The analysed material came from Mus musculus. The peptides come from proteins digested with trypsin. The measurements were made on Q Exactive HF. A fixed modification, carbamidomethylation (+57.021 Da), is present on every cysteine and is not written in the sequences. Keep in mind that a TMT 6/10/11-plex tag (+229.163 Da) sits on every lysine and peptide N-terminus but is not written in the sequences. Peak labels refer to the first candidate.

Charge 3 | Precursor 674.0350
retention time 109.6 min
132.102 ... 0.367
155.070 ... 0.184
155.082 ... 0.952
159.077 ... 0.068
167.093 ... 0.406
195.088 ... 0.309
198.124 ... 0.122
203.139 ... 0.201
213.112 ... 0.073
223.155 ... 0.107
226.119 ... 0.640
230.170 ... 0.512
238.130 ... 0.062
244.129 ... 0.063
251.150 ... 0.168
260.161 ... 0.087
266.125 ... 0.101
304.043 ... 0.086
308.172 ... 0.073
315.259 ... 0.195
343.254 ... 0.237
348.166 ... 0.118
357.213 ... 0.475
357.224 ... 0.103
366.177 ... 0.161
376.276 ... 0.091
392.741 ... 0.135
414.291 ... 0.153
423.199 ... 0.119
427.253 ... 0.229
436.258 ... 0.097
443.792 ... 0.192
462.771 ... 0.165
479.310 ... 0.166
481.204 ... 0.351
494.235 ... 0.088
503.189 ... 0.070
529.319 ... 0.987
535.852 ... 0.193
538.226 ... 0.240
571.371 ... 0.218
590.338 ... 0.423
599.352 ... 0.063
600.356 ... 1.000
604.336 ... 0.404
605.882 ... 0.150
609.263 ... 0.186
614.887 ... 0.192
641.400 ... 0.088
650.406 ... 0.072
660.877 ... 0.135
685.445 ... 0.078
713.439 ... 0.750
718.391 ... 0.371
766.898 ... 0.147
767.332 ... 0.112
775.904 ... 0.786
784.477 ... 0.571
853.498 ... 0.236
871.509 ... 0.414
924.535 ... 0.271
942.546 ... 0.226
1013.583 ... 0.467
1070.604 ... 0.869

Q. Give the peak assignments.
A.
ion	m/z
y1	132.10
y2	203.14
y3	260.16
y4	357.21
b1	343.25
b2	414.29
b3	529.32
b4	600.36
b5	713.44
b6	784.48
b7	871.51
b8	942.55
b9	1013.58
b10	1070.60
b11++	604.34
b12++	660.88
b13++	718.39
b14++	775.90
b7-H2O	853.50
b8-H2O	924.54
b14-H2O++	766.90
a1	315.26
a5	685.45
internal PG	155.08
internal AS	159.08
internal GH-CO	167.09
internal GH	195.09
internal HL-CO	223.16
internal PGA	226.12
internal HL	251.15
internal AGH	266.13
internal GHL	308.17
internal HLD	366.18
internal GHLD	423.20
internal HLDD	481.20
intact tag	230.17

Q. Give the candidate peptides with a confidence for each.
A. {"IADALASAAGHLDDLPGAL": 0.99}

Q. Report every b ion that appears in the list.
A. b1, b2, b3, b4, b5, b6, b7, b8, b9, b10, b11, b12, b13 and b14.